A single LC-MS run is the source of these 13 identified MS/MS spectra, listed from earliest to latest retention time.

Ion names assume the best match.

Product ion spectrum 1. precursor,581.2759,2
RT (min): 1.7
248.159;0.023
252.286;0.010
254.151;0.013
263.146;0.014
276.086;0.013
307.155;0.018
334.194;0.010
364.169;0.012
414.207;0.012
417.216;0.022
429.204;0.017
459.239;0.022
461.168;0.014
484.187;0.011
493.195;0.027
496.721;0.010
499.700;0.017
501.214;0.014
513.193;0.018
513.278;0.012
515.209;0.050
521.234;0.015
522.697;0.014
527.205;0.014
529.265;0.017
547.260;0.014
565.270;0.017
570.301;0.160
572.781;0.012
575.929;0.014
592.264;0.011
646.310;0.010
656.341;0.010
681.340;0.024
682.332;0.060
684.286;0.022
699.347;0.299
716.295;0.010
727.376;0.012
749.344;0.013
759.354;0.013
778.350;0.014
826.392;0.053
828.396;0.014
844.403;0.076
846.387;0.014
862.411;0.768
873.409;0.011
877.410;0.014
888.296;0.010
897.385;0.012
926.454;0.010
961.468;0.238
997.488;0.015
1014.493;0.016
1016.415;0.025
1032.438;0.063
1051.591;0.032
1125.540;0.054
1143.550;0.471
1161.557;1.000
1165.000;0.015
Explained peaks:
248.159 → y2 +TK
513.278 → y4 +QH
570.301 → y5 +G
699.347 → y6 +E
862.411 → y7 +Y
961.468 → y8 +V
592.264 → b5
681.340 → y6-H2O
844.403 → y7-H2O
1014.493 → y9-H2O
897.385 → b8-NH3
1161.557 → precursor
Call: EAVYEGQHTK
Match probability: 90%
Mods: none
Formula: C50H76N14O18
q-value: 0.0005
Order not fixed by the main ion series: E1-A2, Q7-H8, T9-K10

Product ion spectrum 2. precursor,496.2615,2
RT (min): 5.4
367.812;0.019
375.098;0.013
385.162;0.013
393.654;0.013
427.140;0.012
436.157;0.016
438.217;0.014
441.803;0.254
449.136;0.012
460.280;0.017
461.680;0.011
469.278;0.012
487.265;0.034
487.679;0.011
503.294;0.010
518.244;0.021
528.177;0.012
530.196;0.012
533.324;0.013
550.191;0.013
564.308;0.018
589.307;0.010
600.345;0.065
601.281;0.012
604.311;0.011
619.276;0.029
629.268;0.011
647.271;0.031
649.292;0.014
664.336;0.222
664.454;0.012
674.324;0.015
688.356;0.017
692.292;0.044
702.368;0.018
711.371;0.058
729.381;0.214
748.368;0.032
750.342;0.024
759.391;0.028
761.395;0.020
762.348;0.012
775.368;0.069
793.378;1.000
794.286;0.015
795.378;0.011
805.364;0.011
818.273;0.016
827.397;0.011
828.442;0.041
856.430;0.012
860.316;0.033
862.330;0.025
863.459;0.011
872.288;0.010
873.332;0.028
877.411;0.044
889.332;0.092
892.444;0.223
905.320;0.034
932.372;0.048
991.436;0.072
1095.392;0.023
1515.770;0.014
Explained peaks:
460.280 → y4
664.336 → y6 +GM[Oxidation]
793.378 → y7 +E
892.444 → y8 +V
647.271 → b6
589.307 → y5-H2O
729.381 → y7-CH4SO
775.368 → y7-H2O
438.217 → y8-NH3++
629.268 → b6-H2O
827.397 → b8-H2O
619.276 → a6
449.136 → EGM[Oxidation]D internal
Call: VVEGM[Oxidation]DVVK
Match probability: 99%
Mods: oxidation on M5
Formula: C42H74N10O15S
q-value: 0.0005
Order not fixed by the main ion series: G4-M5, V7-K9

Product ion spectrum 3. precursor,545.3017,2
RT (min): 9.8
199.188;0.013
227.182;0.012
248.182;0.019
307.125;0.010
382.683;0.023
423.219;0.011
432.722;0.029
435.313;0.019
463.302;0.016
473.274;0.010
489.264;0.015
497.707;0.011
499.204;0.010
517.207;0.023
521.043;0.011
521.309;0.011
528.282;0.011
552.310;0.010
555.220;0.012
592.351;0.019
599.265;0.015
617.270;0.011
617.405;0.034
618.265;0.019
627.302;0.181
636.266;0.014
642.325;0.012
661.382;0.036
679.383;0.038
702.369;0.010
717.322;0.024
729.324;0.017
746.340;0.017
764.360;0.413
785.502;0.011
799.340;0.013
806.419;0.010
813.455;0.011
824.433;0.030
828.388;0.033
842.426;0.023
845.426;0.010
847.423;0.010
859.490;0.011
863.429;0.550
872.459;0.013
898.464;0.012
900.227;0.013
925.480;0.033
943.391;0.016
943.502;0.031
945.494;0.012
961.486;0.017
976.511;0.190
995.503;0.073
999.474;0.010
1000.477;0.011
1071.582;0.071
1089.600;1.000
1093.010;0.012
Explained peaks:
627.302 → y5
764.360 → y6 +H
382.683 → y6++
863.429 → y7 +V
976.511 → y8 +L
463.302 → b4
592.351 → b5 +E
679.383 → b6 +S
842.426 → b7 +Y
943.502 → b8 +T
746.340 → y6-H2O
845.426 → y7-H2O
423.219 → y7-H2O++
824.433 → b7-H2O
925.480 → b8-H2O
435.313 → a4
1089.600 → precursor
517.207 → HESY internal
Call: LLVHESYTK
Match probability: 99%
Mods: none
Formula: C50H80N12O15
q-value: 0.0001
Order not fixed by the main ion series: none

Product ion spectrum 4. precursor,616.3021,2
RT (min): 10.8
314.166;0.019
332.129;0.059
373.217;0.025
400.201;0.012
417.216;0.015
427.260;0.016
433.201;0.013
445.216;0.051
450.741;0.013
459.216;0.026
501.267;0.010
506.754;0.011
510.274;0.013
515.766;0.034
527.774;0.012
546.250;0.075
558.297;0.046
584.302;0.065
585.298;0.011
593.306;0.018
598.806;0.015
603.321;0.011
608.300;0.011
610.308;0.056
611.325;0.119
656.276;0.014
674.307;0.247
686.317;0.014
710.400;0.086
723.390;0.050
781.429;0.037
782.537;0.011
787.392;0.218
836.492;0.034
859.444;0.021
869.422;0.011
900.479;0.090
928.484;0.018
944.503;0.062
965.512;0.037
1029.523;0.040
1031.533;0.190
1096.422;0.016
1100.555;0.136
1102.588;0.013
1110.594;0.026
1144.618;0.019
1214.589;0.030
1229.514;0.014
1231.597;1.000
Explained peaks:
459.216 → y3 +M[Oxidation]HR
546.250 → y4 +S
674.307 → y5 +Q
787.392 → y6 +I
900.479 → y7 +L
450.741 → y7++
1029.523 → y8 +E
1100.555 → y9 +A
332.129 → b3 +MAE
445.216 → b4 +L
558.297 → b5 +I
610.308 → y5-CH4SO
723.390 → y6-CH4SO
506.754 → y8-NH3++
417.216 → a4
584.302 → precursor-CH4SO++
1231.597 → precursor
427.260 → AELI internal
Call: MAELIQSM[Oxidation]HR
Match probability: 99%
Mods: oxidation on M8
Formula: C50H86N16O16S2
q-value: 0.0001
Order not fixed by the main ion series: M8-R10

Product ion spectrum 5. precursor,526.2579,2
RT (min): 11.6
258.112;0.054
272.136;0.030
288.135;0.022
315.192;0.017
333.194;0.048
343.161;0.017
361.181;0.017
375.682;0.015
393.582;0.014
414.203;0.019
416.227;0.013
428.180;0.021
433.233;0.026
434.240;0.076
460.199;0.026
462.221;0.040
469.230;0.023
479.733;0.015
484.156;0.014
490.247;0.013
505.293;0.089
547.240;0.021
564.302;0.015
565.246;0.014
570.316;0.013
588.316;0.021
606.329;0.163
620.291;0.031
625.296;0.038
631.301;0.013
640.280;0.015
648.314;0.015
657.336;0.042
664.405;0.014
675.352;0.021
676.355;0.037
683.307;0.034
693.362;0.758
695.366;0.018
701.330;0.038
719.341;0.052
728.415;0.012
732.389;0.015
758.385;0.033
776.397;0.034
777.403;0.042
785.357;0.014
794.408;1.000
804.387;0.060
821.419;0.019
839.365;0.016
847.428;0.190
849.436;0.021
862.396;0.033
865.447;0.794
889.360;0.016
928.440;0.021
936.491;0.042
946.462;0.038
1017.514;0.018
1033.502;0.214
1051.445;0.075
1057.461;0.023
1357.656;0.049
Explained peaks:
333.194 → y2 +WK
434.240 → y3 +T
606.329 → y5 +TA
693.362 → y6 +S
794.408 → y7 +T
865.447 → y8 +A
433.233 → y8++
936.491 → y9 +A
258.112 → b3 +DAA
547.240 → b6 +TST
416.227 → y3-H2O
588.316 → y5-H2O
675.352 → y6-H2O
776.397 → y7-H2O
847.428 → y8-H2O
428.180 → b5-H2O
288.135 → TW internal
Call: DAATSTATWK
Match probability: 99%
Mods: none
Formula: C45H70N12O17
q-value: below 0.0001
Order not fixed by the main ion series: W9-K10

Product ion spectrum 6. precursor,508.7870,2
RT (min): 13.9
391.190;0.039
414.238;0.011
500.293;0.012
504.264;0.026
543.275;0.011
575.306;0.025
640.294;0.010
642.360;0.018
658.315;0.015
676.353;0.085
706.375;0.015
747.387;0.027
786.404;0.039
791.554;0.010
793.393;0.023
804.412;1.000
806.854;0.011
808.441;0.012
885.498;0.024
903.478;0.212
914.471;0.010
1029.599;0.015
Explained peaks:
391.190 → y3 +EDK
504.264 → y4 +I
575.306 → y5 +A
676.353 → y6 +T
747.387 → y7 +A
804.412 → y8 +G
903.478 → y9 +V
786.404 → y8-H2O
Call: IVGATAIEDK
Match probability: 99%
Mods: none
Formula: C44H77N11O16
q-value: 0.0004
Order not fixed by the main ion series: E8-K10

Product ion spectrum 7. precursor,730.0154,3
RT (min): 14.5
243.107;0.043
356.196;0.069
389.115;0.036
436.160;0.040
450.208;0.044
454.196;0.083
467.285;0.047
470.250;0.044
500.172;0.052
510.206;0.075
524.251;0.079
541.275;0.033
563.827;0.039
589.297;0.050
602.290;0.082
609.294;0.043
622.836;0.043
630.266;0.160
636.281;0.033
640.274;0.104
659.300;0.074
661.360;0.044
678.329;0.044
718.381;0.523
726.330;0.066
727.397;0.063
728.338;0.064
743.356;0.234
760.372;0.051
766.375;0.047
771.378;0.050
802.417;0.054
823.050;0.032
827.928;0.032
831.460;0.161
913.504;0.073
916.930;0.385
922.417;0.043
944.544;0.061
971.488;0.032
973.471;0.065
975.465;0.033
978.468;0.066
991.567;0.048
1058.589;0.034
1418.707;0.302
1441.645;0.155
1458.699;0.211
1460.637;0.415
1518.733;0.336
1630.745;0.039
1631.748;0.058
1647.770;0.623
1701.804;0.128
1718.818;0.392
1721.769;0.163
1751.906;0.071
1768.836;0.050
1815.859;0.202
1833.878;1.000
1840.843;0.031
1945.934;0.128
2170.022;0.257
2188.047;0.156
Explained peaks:
589.297 → y7
1518.733 → y16
1647.770 → y17 +E
1718.818 → y18 +A
916.930 → y19++ +N
1945.934 → y20 +I
243.107 → b3 +GAN
356.196 → b4 +I
541.275 → b6 +NA
771.378 → b8 +ET
973.471 → b10 +TT
1630.745 → y17-NH3
1701.804 → y18-NH3
524.251 → b6-NH3
2188.047 → precursor
1631.748 → y17-NH3 M+1
Call: GANINAETTTGM[Oxidation]TALHGAAEGGK
Match probability: 90%
Mods: oxidation on M12
Formula: C88H146N28O35S
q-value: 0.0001
Protein match: Ankyrin-2 (AM587_10008838, W2ISL3)
Order not fixed by the main ion series: G1-N3, G11-H16, G17-K23
Apparently also in the isolation window: GC[Carbamidomethyl]GQNIIPSSTGAAK/2 at m/z 730.86, with b6 630.266, y8 718.381, b7 743.356, y9 831.460, y10 944.544, y11 1058.589

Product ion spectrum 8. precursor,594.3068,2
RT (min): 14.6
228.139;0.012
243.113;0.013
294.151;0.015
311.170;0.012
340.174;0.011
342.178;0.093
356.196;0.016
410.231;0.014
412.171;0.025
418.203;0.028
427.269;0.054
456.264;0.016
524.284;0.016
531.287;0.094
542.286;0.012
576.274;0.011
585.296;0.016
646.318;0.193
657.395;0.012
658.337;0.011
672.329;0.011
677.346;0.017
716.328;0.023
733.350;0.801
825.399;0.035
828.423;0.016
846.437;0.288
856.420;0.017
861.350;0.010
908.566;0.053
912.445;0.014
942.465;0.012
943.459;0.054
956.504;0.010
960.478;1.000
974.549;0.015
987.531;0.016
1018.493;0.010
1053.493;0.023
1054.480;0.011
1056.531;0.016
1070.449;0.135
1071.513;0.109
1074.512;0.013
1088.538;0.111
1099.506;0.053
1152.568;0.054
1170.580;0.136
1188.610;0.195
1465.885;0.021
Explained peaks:
418.203 → y3 +ENR
531.287 → y4 +L
646.318 → y5 +D
733.350 → y6 +S
846.437 → y7 +I
960.478 → y8 +N
1088.538 → y9 +Q
342.178 → b3 +VQN
716.328 → y6-NH3
828.423 → y7-H2O
942.465 → y8-H2O
943.459 → y8-NH3
1071.513 → y9-NH3
524.284 → b5-H2O
585.296 → precursor-H2O++
356.196 → QNI internal
Call: VQNISDLENR
Match probability: 99%
Mods: none
Formula: C48H82N16O19
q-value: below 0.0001
Order not fixed by the main ion series: E8-R10

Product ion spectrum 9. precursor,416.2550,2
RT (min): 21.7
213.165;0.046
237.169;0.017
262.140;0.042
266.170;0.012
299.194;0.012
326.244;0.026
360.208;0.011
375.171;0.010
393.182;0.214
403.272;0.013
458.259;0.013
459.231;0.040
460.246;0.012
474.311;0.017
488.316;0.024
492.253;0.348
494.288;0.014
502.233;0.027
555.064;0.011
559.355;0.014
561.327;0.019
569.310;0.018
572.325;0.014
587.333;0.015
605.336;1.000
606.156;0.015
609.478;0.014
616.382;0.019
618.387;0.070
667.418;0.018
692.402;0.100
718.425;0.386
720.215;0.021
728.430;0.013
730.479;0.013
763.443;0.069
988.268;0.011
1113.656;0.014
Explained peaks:
262.140 → y2 +DK
393.182 → y3 +M
492.253 → y4 +V
605.336 → y5 +I
718.425 → y6 +I
375.171 → y3-H2O
587.333 → y5-H2O
326.244 → IIV internal
459.231 → IVMD internal
Call: IIIVMDK
Match probability: 98%
Mods: none
Formula: C38H70N8O10S
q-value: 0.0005
Order not fixed by the main ion series: D6-K7

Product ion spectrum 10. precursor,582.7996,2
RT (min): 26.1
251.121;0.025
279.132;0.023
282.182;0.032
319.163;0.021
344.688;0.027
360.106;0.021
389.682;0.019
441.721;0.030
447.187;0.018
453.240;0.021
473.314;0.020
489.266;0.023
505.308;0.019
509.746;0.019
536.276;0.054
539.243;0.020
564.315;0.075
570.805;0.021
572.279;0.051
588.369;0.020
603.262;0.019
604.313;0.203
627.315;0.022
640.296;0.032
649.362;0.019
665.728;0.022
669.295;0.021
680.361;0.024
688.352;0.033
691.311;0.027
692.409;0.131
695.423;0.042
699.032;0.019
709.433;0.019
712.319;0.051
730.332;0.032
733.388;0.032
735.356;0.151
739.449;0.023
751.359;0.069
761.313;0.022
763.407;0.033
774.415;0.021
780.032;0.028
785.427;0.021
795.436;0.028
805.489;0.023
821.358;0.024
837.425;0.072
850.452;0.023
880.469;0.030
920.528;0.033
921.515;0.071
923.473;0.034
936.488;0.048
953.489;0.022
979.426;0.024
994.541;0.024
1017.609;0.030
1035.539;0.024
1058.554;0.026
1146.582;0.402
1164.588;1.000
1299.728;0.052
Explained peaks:
564.315 → y4
692.409 → y5 +K
805.489 → y6 +L
920.528 → y7 +D
1035.539 → y8 +D
360.106 → b3 +EDD
730.332 → b6 +LKE
712.319 → b6-H2O
1164.588 → precursor
Call: EDDLKELFR
Match probability: 90%
Mods: none
Formula: C51H81N13O18
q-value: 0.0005
Order not fixed by the main ion series: L7-R9

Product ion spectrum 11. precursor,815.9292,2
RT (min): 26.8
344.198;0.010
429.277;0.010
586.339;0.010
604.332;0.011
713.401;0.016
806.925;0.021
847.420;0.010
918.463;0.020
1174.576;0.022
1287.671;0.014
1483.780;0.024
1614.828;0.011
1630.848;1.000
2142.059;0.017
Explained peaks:
604.332 → y6
847.420 → y8 +QD
918.463 → y9 +A
1174.576 → y11 +QQ
1287.671 → y12 +L
1483.780 → y14 +PV
344.198 → b3 +FPV
713.401 → b6 +LQQ
806.925 → precursor-H2O++
1630.848 → precursor
Call: FPVLQQAQDATGVEK
Match probability: 90%
Mods: none
Formula: C72H115N19O24
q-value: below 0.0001
Order not fixed by the main ion series: P2-V3, Q8-D9, A10-K15

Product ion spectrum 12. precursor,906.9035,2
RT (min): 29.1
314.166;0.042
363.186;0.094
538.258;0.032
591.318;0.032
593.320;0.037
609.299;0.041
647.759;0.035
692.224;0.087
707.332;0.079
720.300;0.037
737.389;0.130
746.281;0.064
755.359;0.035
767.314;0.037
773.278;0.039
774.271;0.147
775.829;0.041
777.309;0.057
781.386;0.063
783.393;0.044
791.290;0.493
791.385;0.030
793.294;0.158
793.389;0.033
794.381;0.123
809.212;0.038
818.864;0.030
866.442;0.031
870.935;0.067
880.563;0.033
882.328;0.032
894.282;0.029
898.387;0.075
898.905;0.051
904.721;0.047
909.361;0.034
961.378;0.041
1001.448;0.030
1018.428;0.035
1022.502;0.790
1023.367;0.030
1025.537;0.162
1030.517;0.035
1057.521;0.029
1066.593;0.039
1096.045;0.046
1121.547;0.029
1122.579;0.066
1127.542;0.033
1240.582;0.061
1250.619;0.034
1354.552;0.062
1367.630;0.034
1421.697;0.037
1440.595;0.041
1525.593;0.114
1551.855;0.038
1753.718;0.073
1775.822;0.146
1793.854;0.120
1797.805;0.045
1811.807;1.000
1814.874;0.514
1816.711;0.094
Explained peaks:
363.186 → y3 +ESK
737.389 → y6 +FQV
1022.502 → y9 +PGM
1250.619 → y11 +EV
1421.697 → y13 +GN
692.224 → b6
791.290 → b7 +V
773.278 → b7-H2O
774.271 → b7-NH3
898.387 → precursor-NH3++
Call: DM[Oxidation]EGNEVPGMFQVESK
Match probability: 90%
Mods: oxidation on M2
Formula: C75H117N19O29S2
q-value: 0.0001
Protein match: D-threonine aldolase (AM587_10010820, W2G5I8)
Order not fixed by the main ion series: D1-E3, G4-N5, P8-M10, F11-V13, E14-K16

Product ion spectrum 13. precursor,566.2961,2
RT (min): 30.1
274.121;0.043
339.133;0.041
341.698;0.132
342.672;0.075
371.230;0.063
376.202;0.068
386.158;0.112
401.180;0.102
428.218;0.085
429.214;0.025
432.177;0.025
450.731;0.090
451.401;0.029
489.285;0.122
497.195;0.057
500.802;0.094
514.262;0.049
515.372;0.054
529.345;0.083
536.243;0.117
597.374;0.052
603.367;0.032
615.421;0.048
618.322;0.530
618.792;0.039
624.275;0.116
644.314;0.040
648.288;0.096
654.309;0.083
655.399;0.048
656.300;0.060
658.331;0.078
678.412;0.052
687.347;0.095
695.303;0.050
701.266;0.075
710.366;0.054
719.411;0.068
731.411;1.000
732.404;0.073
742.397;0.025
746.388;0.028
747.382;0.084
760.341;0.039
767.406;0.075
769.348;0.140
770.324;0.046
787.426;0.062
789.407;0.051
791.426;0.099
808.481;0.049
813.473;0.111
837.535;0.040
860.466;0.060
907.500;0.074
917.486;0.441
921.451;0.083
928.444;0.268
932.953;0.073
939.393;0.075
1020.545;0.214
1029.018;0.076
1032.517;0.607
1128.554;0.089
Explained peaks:
489.285 → y4
618.322 → y5 +E
731.411 → y6 +L
917.486 → y7 +W
1032.517 → y8 +D
401.180 → b3 +VDW
514.262 → b4 +L
450.731 → y7-NH3++
429.214 → WLE internal
Call: VDWLELNSR
Match probability: 99%
Mods: none
Formula: C50H78N14O16
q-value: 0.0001
Order not fixed by the main ion series: L6-R9

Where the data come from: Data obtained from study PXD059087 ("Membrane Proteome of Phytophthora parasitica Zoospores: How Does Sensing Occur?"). In terms of species, the sample is from Phytophthora nicotianae. Recorded for this sample: material: zoospore flagella membrane fraction; time: zoospore stage; medium: V8 liquid medium, then 2% water agar for 7 days, zoospores released in water; extract: membrane-enriched (Mem-PER), SDS-PAGE gel band in-gel tryptic digest. Proteolysis was carried out with trypsin. Mass spectrometer: timsTOF Pro.